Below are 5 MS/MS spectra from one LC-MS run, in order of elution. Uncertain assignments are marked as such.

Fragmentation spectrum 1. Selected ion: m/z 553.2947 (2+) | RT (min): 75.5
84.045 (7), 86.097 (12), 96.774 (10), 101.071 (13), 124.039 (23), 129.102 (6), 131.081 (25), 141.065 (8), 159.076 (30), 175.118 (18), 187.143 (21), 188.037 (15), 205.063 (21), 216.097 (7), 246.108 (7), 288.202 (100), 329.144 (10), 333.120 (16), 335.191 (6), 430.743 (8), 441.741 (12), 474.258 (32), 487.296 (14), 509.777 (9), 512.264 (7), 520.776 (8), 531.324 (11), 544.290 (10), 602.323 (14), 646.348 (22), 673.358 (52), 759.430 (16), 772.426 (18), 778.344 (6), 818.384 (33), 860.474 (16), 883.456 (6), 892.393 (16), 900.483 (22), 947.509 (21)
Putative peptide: SASTLDKDLR, 0.99
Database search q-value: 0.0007
Residues the ladder does not order: K7-D8
What each peak is: y1 = 175.118; y2 = 288.202; y4 = 531.324; y5 = 646.348; y6 = 759.430; y7 = 860.474; y7 2+ = 430.743; y8 = 947.509; y8 2+ = 474.258; y9 2+ = 509.777; b2 = 159.076; b3 = 246.108; b8 = 818.384; b2-H2O = 141.065; b4-H2O = 329.144; a2 = 131.081; precursor-H2O 2+ = 544.290; Imm-L/I = 86.097

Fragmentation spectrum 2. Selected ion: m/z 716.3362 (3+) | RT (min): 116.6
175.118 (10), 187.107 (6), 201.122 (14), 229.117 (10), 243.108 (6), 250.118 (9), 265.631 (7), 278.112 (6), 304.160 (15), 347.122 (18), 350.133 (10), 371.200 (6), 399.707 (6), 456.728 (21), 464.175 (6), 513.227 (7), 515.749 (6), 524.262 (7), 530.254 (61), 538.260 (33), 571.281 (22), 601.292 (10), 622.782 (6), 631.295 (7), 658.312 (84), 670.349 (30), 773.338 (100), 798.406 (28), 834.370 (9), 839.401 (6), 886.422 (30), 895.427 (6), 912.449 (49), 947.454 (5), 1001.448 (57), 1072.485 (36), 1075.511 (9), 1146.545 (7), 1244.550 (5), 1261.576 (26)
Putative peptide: K(+57.02)GQAEVQNYADIDGAPEER, 0.45; or (+57.02)-KGQAEVQNYADIDGAPEER, 0.25; or other, 0.30
Localization is not certain.
What each peak is, taking the likeliest candidate: y1 = 175.118; y2 = 304.160; y4 = 530.254; y4 2+ = 265.631; y5 = 601.292; y6 = 658.312; y7 = 773.338; y8 = 886.422; y9 = 1001.448; y10 = 1072.485; b3 = 371.200; b5 = 571.281; b6 = 670.349; b7 = 798.406; b7 2+ = 399.707; b8 = 912.449; b8 2+ = 456.728; b9 = 1075.511; b9 2+ = 538.260; b10 = 1146.545; b11 = 1261.576; b11 2+ = 631.295; y4-NH3 = 513.227; b8-NH3 = 895.427; b11-NH3 = 1244.550; b11-NH3 2+ = 622.782; internal EV-CO = 201.122; internal EV = 229.117; internal QN = 243.108; internal NY-CO = 250.118; internal NY = 278.112; internal YAD = 350.133; internal NYAD = 464.175

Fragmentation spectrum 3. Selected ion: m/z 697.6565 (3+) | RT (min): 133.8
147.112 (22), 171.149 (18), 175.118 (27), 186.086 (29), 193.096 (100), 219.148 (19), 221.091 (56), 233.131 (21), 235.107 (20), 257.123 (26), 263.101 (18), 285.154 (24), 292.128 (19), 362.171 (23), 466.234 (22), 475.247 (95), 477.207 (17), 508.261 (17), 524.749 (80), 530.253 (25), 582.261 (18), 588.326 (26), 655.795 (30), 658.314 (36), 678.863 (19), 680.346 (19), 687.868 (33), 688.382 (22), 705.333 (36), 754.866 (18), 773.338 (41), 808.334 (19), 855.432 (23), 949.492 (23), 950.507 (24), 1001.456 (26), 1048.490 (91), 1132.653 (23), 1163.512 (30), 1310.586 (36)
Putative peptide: KGQAEVQN(+0.98)YADIDGAPEER, 0.30; or KGQAEVQNYADIDGAPEER selected as M+1, 0.15; or KGQAEVQ(+0.98)NYADIDGAPEER, 0.10; or KGQ(+0.98)AEVQNYADIDGAPEER, 0.05; or other, 0.40
What each peak is, taking the likeliest candidate: y1 = 175.118; y4 = 530.253; y6 = 658.314; y7 = 773.338; y9 = 1001.456

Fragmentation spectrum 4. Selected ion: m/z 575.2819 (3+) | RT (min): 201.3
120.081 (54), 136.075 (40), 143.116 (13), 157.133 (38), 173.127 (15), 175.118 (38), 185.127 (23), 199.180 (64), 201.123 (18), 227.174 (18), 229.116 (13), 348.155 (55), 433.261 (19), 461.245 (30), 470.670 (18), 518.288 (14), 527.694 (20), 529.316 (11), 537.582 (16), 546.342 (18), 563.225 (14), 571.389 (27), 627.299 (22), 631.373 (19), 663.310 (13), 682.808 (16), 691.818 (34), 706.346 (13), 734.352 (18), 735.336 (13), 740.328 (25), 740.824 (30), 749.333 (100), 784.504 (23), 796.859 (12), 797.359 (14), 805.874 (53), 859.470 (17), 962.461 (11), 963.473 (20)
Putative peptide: LLDEGMAGDNVGLLLR plus a calcium ion in place of two protons (+37.947 Da), site not determined, 0.40; or other, 0.60
What each peak is: y1 = 175.118; y5 = 571.389; y7 = 784.504; y12 2+ = 627.299; y13 2+ = 691.818; y14 2+ = 749.333; y15 2+ = 805.874; y15 3+ = 537.582; b2 = 227.174; y13-H2O 2+ = 682.808; y14-H2O 2+ = 740.328; y14-NH3 2+ = 740.824; y15-NH3 2+ = 797.359; a2 = 199.180; internal LD-CO = 201.123; internal LD = 229.116

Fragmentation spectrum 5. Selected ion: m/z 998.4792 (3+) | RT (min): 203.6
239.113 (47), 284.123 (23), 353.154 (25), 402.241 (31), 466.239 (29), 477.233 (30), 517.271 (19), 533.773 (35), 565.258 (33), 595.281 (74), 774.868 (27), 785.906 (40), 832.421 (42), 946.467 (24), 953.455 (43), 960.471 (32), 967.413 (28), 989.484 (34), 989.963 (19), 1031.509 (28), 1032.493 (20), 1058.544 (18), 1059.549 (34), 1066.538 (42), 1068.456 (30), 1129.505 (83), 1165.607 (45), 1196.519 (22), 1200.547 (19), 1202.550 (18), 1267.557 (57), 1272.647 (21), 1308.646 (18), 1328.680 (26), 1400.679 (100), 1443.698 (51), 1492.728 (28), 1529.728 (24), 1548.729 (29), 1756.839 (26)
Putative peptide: QIEDAFGVSAAASAGVVM(+15.99)AAPGAAGGGDAAEEK selected as M+2, 0.35; or other, 0.65
What each peak is: y13 = 1129.505; y13 2+ = 565.258; y14 = 1200.547

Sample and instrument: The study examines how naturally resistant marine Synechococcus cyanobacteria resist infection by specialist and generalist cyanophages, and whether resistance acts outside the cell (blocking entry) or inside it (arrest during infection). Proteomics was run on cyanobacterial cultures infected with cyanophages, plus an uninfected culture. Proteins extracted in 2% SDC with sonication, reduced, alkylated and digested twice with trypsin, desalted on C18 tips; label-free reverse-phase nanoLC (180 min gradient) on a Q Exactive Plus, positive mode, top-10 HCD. Experimental condition: organism: Synechococcus; treatment: cyanophage infection. Digestion was done with trypsin. These are HCD spectra.